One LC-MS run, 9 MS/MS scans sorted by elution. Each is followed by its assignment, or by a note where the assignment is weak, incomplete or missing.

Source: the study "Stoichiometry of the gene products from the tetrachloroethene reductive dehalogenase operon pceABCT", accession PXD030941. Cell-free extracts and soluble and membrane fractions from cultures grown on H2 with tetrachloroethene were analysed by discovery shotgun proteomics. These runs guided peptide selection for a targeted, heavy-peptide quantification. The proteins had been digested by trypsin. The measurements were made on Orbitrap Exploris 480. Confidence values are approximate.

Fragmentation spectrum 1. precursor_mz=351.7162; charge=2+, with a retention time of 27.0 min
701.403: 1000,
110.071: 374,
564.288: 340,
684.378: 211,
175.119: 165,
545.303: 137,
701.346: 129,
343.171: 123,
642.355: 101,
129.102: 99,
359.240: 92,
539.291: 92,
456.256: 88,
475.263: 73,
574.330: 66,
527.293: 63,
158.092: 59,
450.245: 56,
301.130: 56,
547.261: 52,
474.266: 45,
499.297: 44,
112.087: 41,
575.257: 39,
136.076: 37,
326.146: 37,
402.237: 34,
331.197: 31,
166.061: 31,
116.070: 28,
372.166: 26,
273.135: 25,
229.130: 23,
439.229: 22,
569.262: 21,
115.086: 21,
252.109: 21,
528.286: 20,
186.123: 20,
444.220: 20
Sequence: KGTGALR (confidence 60%)
Matched peaks:
175.119: y1
359.240: y3
574.330: y6
186.123: b2
158.092: y1-NH3
499.297: y5-H2O
112.087: immonium R-NH3

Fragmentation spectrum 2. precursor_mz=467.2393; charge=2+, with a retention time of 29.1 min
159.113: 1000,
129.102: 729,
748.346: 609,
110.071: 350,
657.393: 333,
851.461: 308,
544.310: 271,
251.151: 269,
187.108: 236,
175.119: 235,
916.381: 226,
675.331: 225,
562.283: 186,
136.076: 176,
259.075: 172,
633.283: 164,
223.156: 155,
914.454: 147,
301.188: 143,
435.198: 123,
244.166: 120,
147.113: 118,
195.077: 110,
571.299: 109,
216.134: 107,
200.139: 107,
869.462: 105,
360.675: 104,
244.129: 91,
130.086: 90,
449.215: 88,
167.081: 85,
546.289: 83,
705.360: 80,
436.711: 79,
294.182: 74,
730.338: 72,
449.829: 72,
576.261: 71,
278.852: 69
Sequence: EM(ox)LGDKPK (confidence 85%)
Monoisotopic mass: 932.4637 Da
Mass error: +0.4 ppm
Matched intensity: 23%
Peptide ends: one end was not made by the enzyme
Matched peaks:
147.113: y1
244.166: y2
544.310: y5
657.393: y6
129.102: y1-H2O
130.086: y1-NH3
259.075: b2-H2O

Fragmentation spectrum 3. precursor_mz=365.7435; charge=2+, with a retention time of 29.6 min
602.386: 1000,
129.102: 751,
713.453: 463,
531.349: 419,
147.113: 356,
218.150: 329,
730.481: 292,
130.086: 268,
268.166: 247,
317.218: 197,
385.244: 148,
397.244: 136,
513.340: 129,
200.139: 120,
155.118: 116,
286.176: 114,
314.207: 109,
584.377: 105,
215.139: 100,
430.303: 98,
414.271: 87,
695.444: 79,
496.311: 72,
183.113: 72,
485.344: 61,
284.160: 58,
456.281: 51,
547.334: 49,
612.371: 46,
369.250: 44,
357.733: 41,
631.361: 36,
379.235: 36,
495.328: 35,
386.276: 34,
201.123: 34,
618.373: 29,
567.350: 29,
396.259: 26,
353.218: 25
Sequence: KATLVAK (confidence 99%)
Monoisotopic mass: 729.4749 Da
Mass error: -3.3 ppm
Matched intensity: 84%
Peptide ends: one end was not made by the enzyme
Matched peaks:
147.113: y1
218.150: y2
317.218: y3
430.303: y4
531.349: y5
602.386: y6
200.139: b2
414.271: b4
513.340: b5
584.377: b6
129.102: y1-H2O
130.086: y1-NH3
201.123: y2-NH3
183.113: b2-NH3
284.160: b3-NH3
396.259: b4-H2O
397.244: b4-NH3
495.328: b5-H2O
496.311: b5-NH3
567.350: b6-NH3
386.276: a4
485.344: a5
730.481: p
215.139: int. TL
268.166: int. ATL-H2O
286.176: int. ATL
314.207: int. TLV
385.244: int. ATLV

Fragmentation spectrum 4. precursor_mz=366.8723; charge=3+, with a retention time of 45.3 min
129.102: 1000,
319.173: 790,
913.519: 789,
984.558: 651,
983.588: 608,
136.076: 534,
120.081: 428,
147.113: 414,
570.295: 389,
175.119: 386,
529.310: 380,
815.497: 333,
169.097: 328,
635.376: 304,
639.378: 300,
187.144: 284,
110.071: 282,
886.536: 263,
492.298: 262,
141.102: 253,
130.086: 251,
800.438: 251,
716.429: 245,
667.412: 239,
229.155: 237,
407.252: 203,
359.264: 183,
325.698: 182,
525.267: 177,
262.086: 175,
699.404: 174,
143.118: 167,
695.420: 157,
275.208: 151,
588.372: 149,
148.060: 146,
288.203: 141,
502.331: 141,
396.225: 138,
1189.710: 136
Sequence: GGAIRDPLSGR (confidence 99%)
Monoisotopic mass: 1097.5942 Da
Mass error: +0.8 ppm
Matched intensity: 29%
Peptide ends: one end was not made by the enzyme
Matched peaks:
175.119: y1
319.173: y3
529.310: y5
800.438: y7
913.519: y8
984.558: y9
570.295: b6

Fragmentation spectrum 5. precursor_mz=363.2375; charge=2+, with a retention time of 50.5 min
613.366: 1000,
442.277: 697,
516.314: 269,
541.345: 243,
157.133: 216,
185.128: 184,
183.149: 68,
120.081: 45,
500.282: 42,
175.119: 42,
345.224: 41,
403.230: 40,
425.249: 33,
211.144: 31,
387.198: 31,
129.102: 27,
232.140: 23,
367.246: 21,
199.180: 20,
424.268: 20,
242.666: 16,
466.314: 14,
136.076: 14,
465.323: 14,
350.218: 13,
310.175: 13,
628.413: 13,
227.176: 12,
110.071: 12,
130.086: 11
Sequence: AIVPIGR (confidence 99%)
Monoisotopic mass: 724.4596 Da
Mass error: +1.2 ppm
Matched intensity: 50%
Peptide ends: one end was not made by the enzyme
Matched peaks:
175.119: y1
232.140: y2
345.224: y3
442.277: y4
541.345: y5
185.128: b2
424.268: y4-H2O
425.249: y4-NH3
157.133: a2
183.149: int. PI-CO
211.144: int. PI

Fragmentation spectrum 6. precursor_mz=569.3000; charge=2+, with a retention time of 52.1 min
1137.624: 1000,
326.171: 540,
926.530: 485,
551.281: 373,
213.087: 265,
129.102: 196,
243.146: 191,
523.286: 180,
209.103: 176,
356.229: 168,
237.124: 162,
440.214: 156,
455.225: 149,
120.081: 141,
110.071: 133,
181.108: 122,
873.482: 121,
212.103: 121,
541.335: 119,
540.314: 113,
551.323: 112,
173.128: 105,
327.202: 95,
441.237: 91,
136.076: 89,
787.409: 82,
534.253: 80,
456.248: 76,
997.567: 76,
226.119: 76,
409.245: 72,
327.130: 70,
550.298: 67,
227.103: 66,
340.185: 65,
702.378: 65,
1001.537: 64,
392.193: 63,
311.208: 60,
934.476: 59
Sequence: TYAEYLLHK (confidence 50%)
Matched peaks:
873.482: y7
129.102: y1-H2O
237.124: a2
110.071: immonium H
136.076: immonium Y

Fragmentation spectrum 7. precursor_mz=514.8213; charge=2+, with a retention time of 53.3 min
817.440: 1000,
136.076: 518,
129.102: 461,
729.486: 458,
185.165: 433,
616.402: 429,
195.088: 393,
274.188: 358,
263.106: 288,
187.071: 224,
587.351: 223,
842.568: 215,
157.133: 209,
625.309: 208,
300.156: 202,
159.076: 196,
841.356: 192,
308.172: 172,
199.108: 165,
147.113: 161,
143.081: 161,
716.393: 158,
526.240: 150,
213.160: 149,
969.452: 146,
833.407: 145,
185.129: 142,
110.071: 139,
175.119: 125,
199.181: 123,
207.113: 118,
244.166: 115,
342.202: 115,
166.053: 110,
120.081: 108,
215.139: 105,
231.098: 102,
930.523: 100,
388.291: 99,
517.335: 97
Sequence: DALLVEIKK (confidence 99%)
Monoisotopic mass: 1027.6277 Da
Mass error: +0.3 ppm
Matched intensity: 29%
Peptide ends: one end was not made by the enzyme
Matched peaks:
147.113: y1
388.291: y3
517.335: y4
616.402: y5
729.486: y6
842.568: y7
187.071: b2
300.156: b3
129.102: y1-H2O
159.076: a2
342.202: int. LVE

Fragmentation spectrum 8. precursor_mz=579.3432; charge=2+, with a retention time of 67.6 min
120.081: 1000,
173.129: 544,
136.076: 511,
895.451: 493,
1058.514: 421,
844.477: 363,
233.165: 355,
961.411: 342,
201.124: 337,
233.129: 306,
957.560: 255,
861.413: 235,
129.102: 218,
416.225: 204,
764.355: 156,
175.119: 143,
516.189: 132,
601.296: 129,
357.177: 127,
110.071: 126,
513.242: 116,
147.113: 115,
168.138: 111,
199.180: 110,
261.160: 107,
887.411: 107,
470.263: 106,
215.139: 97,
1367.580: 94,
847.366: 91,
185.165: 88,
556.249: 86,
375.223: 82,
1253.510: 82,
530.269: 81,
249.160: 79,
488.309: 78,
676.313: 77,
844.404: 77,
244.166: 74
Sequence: SLIDQILVEK (confidence 99%)
Monoisotopic mass: 1156.6703 Da
Mass error: +1.3 ppm
Matched intensity: 27%
Peptide ends: one end was not made by the enzyme
Matched peaks:
147.113: y1
375.223: y3
488.309: y4
844.477: y7
957.560: y8
201.124: b2
129.102: y1-H2O
173.129: a2
357.177: int. IDQ
470.263: int. LIDQ

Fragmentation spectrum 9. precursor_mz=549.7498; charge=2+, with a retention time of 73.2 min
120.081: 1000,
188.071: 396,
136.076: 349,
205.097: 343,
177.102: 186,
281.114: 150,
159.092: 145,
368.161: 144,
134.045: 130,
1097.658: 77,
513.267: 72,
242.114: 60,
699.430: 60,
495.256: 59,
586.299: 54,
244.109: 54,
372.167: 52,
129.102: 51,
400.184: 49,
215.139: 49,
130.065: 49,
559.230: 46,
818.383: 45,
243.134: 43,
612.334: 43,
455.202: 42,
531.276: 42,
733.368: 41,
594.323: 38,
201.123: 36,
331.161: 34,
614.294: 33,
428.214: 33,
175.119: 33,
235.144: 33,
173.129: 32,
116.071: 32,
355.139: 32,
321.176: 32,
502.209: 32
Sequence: IEQGWFGFD (confidence 75%)
Matched peaks:
134.045: y1
281.114: y2
243.134: b2
428.214: b4
614.294: b5
818.383: b7
215.139: a2
586.299: a5
372.167: int. QGW
120.081: immonium F
159.092: immonium W